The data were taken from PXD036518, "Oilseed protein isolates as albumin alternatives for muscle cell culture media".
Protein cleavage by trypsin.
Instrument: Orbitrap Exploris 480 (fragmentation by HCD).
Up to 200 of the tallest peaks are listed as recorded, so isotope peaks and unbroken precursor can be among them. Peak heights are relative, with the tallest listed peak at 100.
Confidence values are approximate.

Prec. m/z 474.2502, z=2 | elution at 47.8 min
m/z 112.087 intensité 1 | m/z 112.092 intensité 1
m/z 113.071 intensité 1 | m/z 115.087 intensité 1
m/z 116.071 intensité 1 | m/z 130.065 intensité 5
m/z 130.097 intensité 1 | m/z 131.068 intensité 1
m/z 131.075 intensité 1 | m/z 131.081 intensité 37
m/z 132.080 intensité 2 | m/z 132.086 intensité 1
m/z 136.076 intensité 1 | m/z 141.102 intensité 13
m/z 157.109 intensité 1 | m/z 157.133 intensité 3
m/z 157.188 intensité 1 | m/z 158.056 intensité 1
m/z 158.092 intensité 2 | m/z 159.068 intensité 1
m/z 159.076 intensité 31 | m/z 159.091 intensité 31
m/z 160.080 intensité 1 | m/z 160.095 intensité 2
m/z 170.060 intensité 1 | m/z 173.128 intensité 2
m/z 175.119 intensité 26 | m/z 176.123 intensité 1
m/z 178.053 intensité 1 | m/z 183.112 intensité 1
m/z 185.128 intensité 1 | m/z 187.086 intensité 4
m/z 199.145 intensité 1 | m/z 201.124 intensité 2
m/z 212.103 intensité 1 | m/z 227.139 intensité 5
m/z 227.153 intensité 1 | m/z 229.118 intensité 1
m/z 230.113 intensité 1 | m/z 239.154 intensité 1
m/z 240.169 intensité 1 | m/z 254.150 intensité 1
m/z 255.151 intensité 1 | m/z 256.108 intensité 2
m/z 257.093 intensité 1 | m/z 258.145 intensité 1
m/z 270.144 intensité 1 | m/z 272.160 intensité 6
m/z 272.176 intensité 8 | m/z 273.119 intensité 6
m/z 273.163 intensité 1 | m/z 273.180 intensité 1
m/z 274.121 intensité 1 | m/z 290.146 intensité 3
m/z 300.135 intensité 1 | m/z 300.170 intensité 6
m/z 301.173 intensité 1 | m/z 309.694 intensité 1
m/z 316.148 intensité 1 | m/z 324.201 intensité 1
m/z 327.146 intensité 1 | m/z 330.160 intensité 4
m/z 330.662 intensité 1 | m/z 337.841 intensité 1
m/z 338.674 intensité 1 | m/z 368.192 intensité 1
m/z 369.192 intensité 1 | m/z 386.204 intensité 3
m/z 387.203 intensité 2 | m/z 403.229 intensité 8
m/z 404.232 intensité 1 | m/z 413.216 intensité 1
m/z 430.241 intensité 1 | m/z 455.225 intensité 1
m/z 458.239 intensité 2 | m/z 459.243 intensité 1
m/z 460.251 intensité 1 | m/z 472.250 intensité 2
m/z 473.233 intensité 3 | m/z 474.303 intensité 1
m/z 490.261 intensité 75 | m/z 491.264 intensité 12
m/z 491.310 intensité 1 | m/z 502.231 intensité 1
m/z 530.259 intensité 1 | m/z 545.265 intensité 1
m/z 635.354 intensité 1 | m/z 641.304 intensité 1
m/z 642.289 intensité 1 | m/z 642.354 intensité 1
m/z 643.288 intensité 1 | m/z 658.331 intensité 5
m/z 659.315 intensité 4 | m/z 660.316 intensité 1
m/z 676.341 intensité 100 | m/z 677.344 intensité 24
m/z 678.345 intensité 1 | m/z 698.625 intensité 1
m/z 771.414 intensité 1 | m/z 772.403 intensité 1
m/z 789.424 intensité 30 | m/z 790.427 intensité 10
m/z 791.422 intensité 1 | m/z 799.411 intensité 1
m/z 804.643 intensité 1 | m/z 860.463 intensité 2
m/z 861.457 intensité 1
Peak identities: 112.087 imm. R-NH3, 131.081 a2+, 132.086 a2+ M+1, 157.109 y1-H2O+, 157.133 int. AL-CO, 158.092 y1-NH3+, 159.076 b2+, 159.091 imm. W, 160.080 b2+ M+1, 160.095 imm. W M+1, 173.128 int. SL-CO, 175.119 y1+, 176.123 y1+ M+1, 183.112 int. SL-H2O, 185.128 int. AL, 201.124 int. SL, 229.118 int. LD, 254.150 b3-H2O+, 255.151 b3-H2O+ M+1, 256.108 int. WS-H2O, 272.160 b3+, 272.176 int. LW-CO, 273.119 y2-NH3+, 273.163 b3+ M+1, 273.180 int. LW-CO M+1, 274.121 int. WS, 290.146 y2+, 300.170 int. LW, 301.173 int. LW M+1, 316.148 int. SLD, 330.160 y5-NH3++, 330.662 y5-NH3++ M+1, 338.674 y5++, 369.192 int. LWS-H2O, 386.204 y3-NH3+, 387.203 int. LWS, 403.229 y3+, 404.232 y3+ M+1, 430.241 a4+, 458.239 b4+, 459.243 b4+ M+1, 472.250 y4-H2O+, 490.261 y4+, 491.264 y4+ M+1, 502.231 int. WSLD, 658.331 y5-H2O+, 659.315 y5-NH3+, 660.316 y5-NH3+ M+1, 676.341 y5+, 677.344 y5+ M+1, 678.345 y5+ M+2, 771.414 y6-H2O+, 772.403 y6-NH3+, 789.424 y6+, 790.427 y6+ M+1, 860.463 y7+
Possible identities:
1. SALWSLDR, 99%
Molecular formula: C42H66N12O13 | Share of listed intensity explained: 89% | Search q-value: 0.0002 | Observed mass: 946.486 Da | Order not fixed by the main ion series: none